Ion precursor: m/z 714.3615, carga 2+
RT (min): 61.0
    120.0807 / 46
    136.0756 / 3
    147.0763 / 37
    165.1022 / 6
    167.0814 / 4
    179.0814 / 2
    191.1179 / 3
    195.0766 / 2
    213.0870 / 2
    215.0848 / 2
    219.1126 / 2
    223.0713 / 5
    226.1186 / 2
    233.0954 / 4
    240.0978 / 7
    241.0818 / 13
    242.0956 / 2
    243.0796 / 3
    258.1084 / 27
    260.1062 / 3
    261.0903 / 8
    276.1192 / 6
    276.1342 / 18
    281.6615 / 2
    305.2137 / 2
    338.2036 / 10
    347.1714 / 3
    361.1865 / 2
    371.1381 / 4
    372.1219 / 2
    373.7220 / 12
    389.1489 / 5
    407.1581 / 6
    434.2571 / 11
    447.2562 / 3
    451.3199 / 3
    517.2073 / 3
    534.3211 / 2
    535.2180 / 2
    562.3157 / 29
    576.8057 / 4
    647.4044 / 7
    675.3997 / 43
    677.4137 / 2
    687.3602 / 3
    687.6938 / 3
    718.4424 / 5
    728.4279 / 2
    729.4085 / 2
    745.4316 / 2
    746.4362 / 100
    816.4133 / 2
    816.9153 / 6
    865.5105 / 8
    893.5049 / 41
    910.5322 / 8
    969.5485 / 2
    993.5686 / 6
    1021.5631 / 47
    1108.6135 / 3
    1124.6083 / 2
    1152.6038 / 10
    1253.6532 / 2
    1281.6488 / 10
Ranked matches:
* [TMTpro]-EQLAFQMEQ [99%]
Calculated mass: 1426.7087 Da
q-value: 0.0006
Taxon: Mus musculus
Observed mass: 1426.708 Da
Labelled peaks: 120.0807 is F immonium; 147.0763 is y1; 191.1179 is int(AF-CO); 219.1126 is int(AF); 233.0954 is int(ME-CO); 243.0796 is int(ME-H2O); 258.1084 is y2-H2O; 260.1062 is int(QM); 261.0903 is int(ME); 276.1192 is y2; 276.1342 is int(FQ); 305.2137 is tag ion; 347.1714 is int(AFQ); 389.1489 is y3-H2O; 407.1581 is y3; 434.2571 is b1; 517.2073 is y4-H2O; 534.3211 is a2; 535.2180 is y4; 562.3157 is b2; 647.4044 is a3; 675.3997 is b3; 718.4424 is a4; 728.4279 is b4-H2O; 729.4085 is b4-NH3; 746.4362 is b4; 865.5105 is a5; 893.5049 is b5; 993.5686 is a6; 1021.5631 is b6; 1124.6083 is a7; 1152.6038 is b7; 1253.6532 is a8; 1281.6488 is b8

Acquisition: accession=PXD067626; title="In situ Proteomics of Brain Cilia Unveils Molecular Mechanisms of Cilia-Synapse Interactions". The sample was sourced from Mus musculus. Conditions of this sample: extract: streptavidin-enriched biotinylated proteins; fraction: fraction 3. The digesting enzyme was trypsin. The data were collected using HCD fragmentation.